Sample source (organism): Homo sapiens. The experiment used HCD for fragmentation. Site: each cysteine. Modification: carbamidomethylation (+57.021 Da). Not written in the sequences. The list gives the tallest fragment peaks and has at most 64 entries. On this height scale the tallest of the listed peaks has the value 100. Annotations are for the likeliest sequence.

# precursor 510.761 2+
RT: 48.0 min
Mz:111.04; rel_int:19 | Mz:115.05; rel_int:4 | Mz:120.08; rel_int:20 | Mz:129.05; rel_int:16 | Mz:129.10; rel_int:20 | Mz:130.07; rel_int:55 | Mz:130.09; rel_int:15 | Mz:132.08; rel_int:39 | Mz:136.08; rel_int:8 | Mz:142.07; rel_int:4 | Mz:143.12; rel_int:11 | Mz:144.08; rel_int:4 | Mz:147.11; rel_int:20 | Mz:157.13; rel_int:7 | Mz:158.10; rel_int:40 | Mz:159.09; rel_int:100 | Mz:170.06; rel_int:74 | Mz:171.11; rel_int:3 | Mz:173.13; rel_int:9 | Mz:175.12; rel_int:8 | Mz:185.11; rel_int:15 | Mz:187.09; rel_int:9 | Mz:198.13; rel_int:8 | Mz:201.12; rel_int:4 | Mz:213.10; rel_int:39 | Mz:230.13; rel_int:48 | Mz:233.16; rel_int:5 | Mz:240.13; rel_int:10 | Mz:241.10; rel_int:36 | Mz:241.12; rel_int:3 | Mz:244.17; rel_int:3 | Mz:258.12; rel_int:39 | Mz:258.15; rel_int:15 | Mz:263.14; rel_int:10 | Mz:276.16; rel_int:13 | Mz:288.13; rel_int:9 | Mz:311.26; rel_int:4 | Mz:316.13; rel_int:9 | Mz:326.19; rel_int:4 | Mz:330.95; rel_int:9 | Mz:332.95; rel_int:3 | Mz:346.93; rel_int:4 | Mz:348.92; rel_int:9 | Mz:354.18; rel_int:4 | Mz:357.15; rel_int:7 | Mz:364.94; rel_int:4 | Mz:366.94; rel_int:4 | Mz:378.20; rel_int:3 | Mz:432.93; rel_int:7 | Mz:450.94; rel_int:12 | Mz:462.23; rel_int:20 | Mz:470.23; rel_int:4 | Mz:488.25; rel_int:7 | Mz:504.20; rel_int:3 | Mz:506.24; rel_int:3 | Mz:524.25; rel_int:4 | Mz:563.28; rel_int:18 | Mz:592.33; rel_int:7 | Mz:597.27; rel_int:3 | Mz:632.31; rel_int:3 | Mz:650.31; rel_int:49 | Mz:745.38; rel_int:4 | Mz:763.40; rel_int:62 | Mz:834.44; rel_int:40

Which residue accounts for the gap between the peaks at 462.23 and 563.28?
Gap: 101.05 | Match: threonine (T) | Residue mass: 101.05

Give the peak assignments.
* 129.10 = y(1)-H2O
* 130.09 = y(1)-NH3
* 147.11 = y(1)
* 159.09 = W immonium
* 173.13 = internal LS-CO
* 201.12 = internal LS
* 230.13 = a(2)
* 258.12 = b(2)
* 258.15 = y(2)-H2O
* 276.16 = y(2)
* 288.13 = internal TW
* 316.13 = internal WE
* 462.23 = y(3)
* 488.25 = internal LSTW
* 563.28 = y(4)
* 632.31 = y(5)-H2O
* 650.31 = y(5)
* 745.38 = y(6)-H2O
* 763.40 = y(6)
* 834.44 = y(7)

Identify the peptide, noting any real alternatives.
WALSTWEK
How sure: confident

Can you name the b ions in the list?
b2.